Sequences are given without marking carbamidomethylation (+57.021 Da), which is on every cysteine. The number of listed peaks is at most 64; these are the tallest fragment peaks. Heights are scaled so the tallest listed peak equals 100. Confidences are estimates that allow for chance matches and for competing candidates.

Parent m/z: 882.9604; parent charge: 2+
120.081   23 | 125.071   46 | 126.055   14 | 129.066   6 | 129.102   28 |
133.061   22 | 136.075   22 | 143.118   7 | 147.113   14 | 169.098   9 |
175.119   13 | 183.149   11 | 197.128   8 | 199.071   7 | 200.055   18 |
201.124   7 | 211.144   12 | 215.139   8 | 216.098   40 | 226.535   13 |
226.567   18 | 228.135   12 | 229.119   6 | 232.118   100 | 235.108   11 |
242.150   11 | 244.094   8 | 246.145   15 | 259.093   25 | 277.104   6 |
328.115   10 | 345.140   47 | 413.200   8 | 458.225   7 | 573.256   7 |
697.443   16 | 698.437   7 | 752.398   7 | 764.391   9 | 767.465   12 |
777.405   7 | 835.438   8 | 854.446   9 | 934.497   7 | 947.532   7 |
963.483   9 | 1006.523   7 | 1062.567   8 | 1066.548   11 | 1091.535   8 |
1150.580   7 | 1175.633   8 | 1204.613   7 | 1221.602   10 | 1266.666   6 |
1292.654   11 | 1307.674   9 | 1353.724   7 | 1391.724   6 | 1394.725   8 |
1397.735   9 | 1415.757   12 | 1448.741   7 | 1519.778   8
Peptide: TNEIDIDIVHAAVGAIN, 99%
Modified residues: none | Calculated monoisotopic mass: 1763.9054 Da | Bond coverage: 12 of 16 | Taxon: Fervidobacterium pennivorans | Neutral mass: 1763.906 Da | Order not shown by the fragments: T1-N2, I6-V9
Marked peaks:
133.06,y1
199.07,b2-NH3
216.10,b2
228.14,y2-H2O
229.12,y2-NH3
242.15,internal AAV
246.15,y2
328.12,b3-NH3
345.14,b3
458.23,b4
573.26,b5
752.40,y8
947.53,y10-NH3
1062.57,y11-NH3
1150.58,b10
1175.63,y12-NH3
1221.60,b11
1292.65,b12
1307.67,y13
1391.72,b13
1448.74,b14
1519.78,b15

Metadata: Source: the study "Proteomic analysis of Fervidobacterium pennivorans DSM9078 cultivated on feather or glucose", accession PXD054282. The biological source of the sample is Fervidobacterium pennivorans DSM 9078. Protein digestion was performed with trypsin. Spectra were acquired on Orbitrap Exploris 480.